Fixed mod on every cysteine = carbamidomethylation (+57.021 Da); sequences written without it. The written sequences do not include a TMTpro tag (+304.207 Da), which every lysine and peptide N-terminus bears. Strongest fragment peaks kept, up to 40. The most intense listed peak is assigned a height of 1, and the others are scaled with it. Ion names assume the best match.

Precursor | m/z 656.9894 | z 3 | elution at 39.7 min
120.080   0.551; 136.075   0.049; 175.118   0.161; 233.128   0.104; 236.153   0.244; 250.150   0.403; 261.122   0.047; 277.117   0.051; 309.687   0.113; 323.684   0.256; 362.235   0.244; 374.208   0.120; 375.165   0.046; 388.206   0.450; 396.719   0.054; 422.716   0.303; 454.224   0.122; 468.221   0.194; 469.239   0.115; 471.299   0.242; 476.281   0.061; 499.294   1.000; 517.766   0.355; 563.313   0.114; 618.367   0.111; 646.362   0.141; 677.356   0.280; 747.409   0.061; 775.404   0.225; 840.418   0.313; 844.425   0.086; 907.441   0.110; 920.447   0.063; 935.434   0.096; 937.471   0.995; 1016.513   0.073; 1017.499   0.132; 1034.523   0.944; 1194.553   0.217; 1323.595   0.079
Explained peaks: 120.08 [imm(F)], 136.08 [imm(Y)], 175.12 [y1], 233.13 [internal PY-28], 250.15 [b2^2+], 261.12 [internal PY], 277.12 [internal FE], 323.68 [b3^2+], 362.24 [b1], 375.17 [internal PYN], 388.21 [b4^2+], 468.22 [b5^2+], 469.24 [y8^2+], 471.30 [a2], 476.28 [y4], 499.29 [b2], 517.77 [y9^2+], 563.31 [y5], 618.37 [a3], 646.36 [b3], 677.36 [y6], 747.41 [a4], 775.40 [b4], 840.42 [y7], 907.44 [a5], 920.45 [y8-17], 935.43 [b5], 937.47 [y8], 1016.51 [y9-18], 1017.50 [y9-17], 1034.52 [y9], 1194.55 [y10], 1323.60 [y11]
Candidate peptides: {"GHFECPPYNSSTIR": "firm"}
Chemical formula: C80[13C]7H130N22[15N]2O26S
Precursor error: -1.0 ppm
Intensity explained: 89%
Backbone bonds with an ion: 11 of 13
Taxon: Homo sapiens
Order not shown by the fragments: S11-I13

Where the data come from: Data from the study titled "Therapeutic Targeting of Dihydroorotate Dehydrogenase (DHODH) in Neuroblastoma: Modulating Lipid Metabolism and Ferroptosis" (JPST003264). The sample was sourced from Homo sapiens. Recorded for this sample: strain: SK-N-BE(2)C; material: cells; medium: DMEM with 10% fetal bovine serum; mixed conditions: Regorafenib vs DMSO vehicle, DHODH shRNA knockdown vs LacZ control; fraction: fraction 7. Enzymatic digestion was performed using trypsin. Acquired on Orbitrap Fusion Lumos with HCD.